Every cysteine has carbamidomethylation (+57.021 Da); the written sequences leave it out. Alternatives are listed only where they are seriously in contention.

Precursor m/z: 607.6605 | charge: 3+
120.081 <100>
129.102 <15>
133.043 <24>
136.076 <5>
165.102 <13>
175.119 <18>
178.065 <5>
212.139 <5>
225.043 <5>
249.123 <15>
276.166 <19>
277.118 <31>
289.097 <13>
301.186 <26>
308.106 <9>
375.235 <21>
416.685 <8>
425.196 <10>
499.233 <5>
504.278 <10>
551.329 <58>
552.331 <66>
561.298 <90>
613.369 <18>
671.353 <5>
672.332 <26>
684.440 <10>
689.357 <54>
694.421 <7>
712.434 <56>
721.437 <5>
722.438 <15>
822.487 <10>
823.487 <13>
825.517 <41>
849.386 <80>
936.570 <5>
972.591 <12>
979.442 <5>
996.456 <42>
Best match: KVQSLGVLFCQGEVTR
P(correct): 0.99
Modifications: only the fixed ones
Formula: C79H133N23O24S
Monoisotopic mass: 1819.9615 Da
Precursor error: -1.0 ppm
Neutral mass: 1819.960 Da
Order not fixed by the main ion series: K1-G6
Interpreted peaks:
120.081 <100> Imm-F
129.102 <15> ?
133.043 <24> Imm-C(cam)
136.076 <5> ?
165.102 <13> ?
175.119 <18> y1
178.065 <5> ?
212.139 <5> ?
225.043 <5> ?
249.123 <15> ?
276.166 <19> y2
277.118 <31> ?
289.097 <13> internal CQ
301.186 <26> ?
308.106 <9> internal FC
375.235 <21> y3
416.685 <8> y7-NH3++
425.196 <10> y7++
499.233 <5> ?
504.278 <10> y4
551.329 <58> ?
552.331 <66> ?
561.298 <90> y5
613.369 <18> b6
671.353 <5> ?
672.332 <26> y6-NH3
684.440 <10> a7
689.357 <54> y6
694.421 <7> b7-H2O
712.434 <56> b7
721.437 <5> ?
722.438 <15> ?
822.487 <10> ?
823.487 <13> ?
825.517 <41> b8
849.386 <80> y7
936.570 <5> ?
972.591 <12> b9
979.442 <5> ?
996.456 <42> y8

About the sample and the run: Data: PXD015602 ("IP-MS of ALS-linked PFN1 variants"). The material is from Homo sapiens. Proteolysis was carried out with trypsin. The fragmentation method was HCD, and the measurements were made on Q Exactive.